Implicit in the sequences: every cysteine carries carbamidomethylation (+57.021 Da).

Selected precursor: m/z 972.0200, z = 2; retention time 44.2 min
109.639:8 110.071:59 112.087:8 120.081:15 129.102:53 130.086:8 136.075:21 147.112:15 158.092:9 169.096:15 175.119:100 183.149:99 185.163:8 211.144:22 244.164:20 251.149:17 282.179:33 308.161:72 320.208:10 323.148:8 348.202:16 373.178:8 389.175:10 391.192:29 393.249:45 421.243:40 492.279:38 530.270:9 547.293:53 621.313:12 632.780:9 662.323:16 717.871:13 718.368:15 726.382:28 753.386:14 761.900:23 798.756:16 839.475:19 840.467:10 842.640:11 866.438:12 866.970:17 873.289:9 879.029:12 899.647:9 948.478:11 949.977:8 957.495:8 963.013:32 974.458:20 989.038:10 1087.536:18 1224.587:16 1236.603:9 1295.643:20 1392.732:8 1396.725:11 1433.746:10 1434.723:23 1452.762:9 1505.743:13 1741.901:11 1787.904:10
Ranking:
1) (pyro)-QVPIAPLHLSLEDRSER (confidence 0.99)
Chemical formula: C85H139N25O27
Calculated mass: 1942.0272 Da
Precursor mass error: -0.9 ppm
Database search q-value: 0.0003
Residues whose order the peaks leave open: Q1-V2, P6-L7, L9-E12, S15-E16
Peak assignments:
m/z 175.119: y1
m/z 183.149: internal PI-CO
m/z 308.161: b3
m/z 110.071: immonium H
m/z 547.293: y4
m/z 393.249: a4
m/z 421.243: b4
m/z 492.279: b5
m/z 282.179: internal PIA
m/z 963.013: p-H2O^2
m/z 391.192: y3
m/z 726.382: y12^2
m/z 1434.723: y12-NH3
m/z 761.900: y13^2
m/z 211.144: internal PI
m/z 974.458: y8-NH3
m/z 839.475: b8
m/z 1087.536: y9-NH3
m/z 251.149: internal LH
m/z 866.970: y15^2
m/z 1224.587: y10-NH3
m/z 662.323: y5
m/z 348.202: internal PLH
m/z 169.096: internal AP
m/z 718.368: y12-NH3^2+i
m/z 753.386: y13-NH3^2
m/z 717.871: y12-NH3^2
m/z 621.313: y10^2
m/z 1433.746: y12-H2O
m/z 530.270: y4-NH3
m/z 158.092: y1-NH3
m/z 112.087: immonium R-NH3
m/z 373.178: y3-H2O

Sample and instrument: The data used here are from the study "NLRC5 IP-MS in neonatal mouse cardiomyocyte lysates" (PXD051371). Source organism: Mus musculus. Proteins were subjected to digestion with trypsin. Mass spectrometer: Q Exactive HF. Fragmentation method: HCD.